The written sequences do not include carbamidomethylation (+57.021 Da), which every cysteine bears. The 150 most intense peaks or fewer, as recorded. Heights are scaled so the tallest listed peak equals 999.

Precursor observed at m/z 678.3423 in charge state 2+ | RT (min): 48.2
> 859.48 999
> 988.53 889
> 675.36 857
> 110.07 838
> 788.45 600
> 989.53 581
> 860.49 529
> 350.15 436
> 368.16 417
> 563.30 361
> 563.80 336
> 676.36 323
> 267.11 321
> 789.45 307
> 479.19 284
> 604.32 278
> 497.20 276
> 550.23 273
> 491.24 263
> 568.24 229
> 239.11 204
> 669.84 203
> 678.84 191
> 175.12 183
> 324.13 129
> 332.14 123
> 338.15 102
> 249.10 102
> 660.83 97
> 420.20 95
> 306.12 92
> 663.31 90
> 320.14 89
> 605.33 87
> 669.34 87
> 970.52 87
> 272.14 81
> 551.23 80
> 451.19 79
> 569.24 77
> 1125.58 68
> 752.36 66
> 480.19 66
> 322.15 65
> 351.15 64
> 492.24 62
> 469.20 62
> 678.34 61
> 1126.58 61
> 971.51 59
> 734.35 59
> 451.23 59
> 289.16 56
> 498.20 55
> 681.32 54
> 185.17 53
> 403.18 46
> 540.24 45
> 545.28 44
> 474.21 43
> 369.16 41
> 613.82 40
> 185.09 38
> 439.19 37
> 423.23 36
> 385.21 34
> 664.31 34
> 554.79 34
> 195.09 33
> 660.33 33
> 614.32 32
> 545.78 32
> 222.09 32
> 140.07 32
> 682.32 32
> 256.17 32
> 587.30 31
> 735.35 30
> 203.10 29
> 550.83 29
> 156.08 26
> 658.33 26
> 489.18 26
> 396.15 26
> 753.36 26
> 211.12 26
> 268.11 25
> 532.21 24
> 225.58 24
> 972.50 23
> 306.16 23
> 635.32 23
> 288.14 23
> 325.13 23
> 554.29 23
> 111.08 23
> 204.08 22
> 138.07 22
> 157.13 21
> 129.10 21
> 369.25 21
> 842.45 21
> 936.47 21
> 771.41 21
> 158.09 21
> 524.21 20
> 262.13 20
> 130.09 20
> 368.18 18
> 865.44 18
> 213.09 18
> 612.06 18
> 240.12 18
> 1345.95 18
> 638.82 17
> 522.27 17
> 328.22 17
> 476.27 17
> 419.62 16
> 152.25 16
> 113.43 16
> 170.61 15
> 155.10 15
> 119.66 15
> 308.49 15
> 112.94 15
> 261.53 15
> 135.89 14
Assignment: ETHEAIAIAMNR (prob. 0.99)
Formula: C56H94N18O19S; Cleavages seen: 11 of 11; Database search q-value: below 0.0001; Residues whose order the peaks leave open: none
Marked peaks:
y1	175.12
y2	289.16
y3	420.20
y4	491.24
y5	604.32
y6	675.36
y7	788.45
y8	859.48
y9	988.53
y10	1125.58
y10^2	563.30
y11^2	613.82
b3	368.16
b4	497.20
b5	568.24
b6	681.32
b7	752.36
b8	865.44
b9	936.47
y1-17	158.09
y2-17	272.14
y3-17	403.18
y4-17	474.21
y5-17	587.30
y6-17	658.33
y7-17	771.41
y8-17	842.45
y9-18	970.52
y10-18^2	554.29
y10-17^2	554.79
b2-18	213.09
b3-18	350.15
b4-18	479.19
b5-18	550.23
b6-18	663.31
b7-18	734.35
a2	203.10
a4	469.20
a5	540.24
prec-18^2	669.34
prec^2	678.34
internal-TH-28	211.12
internal-TH	239.11
internal-HE-18	249.10
internal-AIA	256.17
internal-HE	267.11
internal-HEA-18	320.14
internal-HEA	338.15
internal-AIAI	369.25
internal-EAIA	385.21
internal-THEA	439.19
internal-HEAI	451.23
imm. H	110.07
imm. H+i	111.08
internal-TH+i	240.12
internal-HE+i	268.11
b3-18+i	351.15
b3+i	369.16
b4-18+i	480.19
y4+i	492.24
b4+i	498.20
b5-18+i	551.23
y10^2+i	563.80
b5+i	569.24
y5+i	605.33
y11^2+i	614.32
b6-18+i	664.31
y6+i	676.36
b6+i	682.32
b7-18+i	735.35
b7+i	753.36
y7+i	789.45
y8+i	860.49
y9+i	989.53
y10+i	1126.58

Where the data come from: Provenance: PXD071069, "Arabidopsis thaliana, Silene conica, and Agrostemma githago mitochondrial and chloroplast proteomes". The study asks how loss of mitochondrial tRNA and ribosomal protein genes has reshaped the mitochondrial translation machinery, by comparing proteomes of purified mitochondria, purified chloroplasts and total leaf tissue across flowering plants with different mitochondrial gene content. Two biological replicates were taken per species and sample type. This subset holds the Arabidopsis thaliana purified chloroplast replicates. Sample details: organism: Arabidopsis thaliana; strain: Col-0; material: purified chloroplasts from rosette leaves; time: about 9 weeks after sowing; medium: potting mix, short day (10 h light); extract: PreOmics iST lysis, S-trap tryptic digest. Enzymatic digestion was performed using trypsin. Precursors were fragmented using HCD; instrument: Q Exactive HF.